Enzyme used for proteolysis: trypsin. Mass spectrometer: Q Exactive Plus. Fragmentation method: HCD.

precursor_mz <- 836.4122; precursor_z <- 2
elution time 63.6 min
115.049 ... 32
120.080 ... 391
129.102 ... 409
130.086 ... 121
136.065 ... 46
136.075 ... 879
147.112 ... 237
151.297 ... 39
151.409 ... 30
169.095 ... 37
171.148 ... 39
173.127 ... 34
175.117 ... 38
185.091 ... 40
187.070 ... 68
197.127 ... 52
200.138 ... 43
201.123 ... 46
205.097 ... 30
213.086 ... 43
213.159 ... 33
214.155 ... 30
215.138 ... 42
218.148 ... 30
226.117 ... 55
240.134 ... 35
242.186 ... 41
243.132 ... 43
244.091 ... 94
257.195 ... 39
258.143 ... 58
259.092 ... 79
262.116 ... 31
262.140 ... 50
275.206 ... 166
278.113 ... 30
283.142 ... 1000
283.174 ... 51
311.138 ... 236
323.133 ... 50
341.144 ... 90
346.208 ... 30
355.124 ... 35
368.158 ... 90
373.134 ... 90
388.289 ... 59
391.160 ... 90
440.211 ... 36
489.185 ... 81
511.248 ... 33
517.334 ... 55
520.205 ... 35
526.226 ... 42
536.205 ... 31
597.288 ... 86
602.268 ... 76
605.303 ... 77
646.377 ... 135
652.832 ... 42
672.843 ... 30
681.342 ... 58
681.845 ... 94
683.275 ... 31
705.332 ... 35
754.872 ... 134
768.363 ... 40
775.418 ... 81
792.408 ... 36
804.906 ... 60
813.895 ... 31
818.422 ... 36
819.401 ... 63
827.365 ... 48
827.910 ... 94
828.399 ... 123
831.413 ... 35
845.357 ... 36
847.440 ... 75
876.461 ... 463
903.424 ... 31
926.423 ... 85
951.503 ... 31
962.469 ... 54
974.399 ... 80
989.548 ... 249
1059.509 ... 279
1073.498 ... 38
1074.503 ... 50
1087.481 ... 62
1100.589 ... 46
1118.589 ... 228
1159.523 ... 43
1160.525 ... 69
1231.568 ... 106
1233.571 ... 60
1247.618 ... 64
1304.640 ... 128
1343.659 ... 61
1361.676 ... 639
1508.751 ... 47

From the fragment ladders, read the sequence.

The 2+ precursor ion, m/z 836.4122, has neutral mass 1670.810 Da.

Series: y; read from: C-terminus; start: water plus a proton (19.018):
y1 147.112: +128.094 = K
y2 275.206: +128.094 = K
y3 388.289: +113.083 = L/I
y4 517.334: +129.045 = E
y5 646.377: +129.043 = E
y6 775.418: +129.041 = E
y7 876.461: +101.043 = T
y8 989.548: +113.087 = L/I
y9 1118.589: +129.041 = E
y10 1247.618: +129.029 = E
y11 1304.640: +57.022 = G
y12 1361.676: +57.036 = G
y13 1508.751: +147.075 = F
Taking the last y ion from MH+ leaves 163.07 = Y

Reading the b ions from the N-terminus, with a proton (1.007) as the start:
b2 311.138: +310.131 = a gap that may be F + Y (this step gives no order)
b3 368.158: +57.020 = G
b? 683.275: +315.117 = a gap that may be E + W (this step gives no order)

We match the spectrum to YFGGEEITEEEIKK, calculated mass 1670.804 Da. The mass differences alone cannot distinguish L from I.

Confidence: 99%
Marked peaks: GG internal at 115.049, immonium F at 120.080, y1-H2O at 129.102, y1-NH3 at 130.086, immonium Y at 136.075, y1 at 147.112, GE internal at 187.070, IT-H2O internal at 197.127, FG internal at 205.097, IT internal at 215.138, IK internal at 242.186, EI internal at 243.132, GGE internal at 244.091, y2-H2O at 257.195, EE internal at 259.092, FGG internal at 262.116, y2 at 275.206, a2 at 283.142, b2 at 311.138, b3 at 368.158, GGEE internal at 373.134, y3 at 388.289, FGGE internal at 391.160, y4 at 517.334, b5-H2O at 536.205, y5 at 646.377, y11^2 at 652.832, y12^2 at 681.342, y12^2+i at 681.845, b6 at 683.275, y13^2 at 754.872, y6 at 775.418, prec-NH3^2 at 827.910, y7 at 876.461, y8 at 989.548, y9-H2O at 1100.589, y9 at 1118.589, y10 at 1247.618, y11 at 1304.640, y12-H2O at 1343.659, y12 at 1361.676, y13 at 1508.751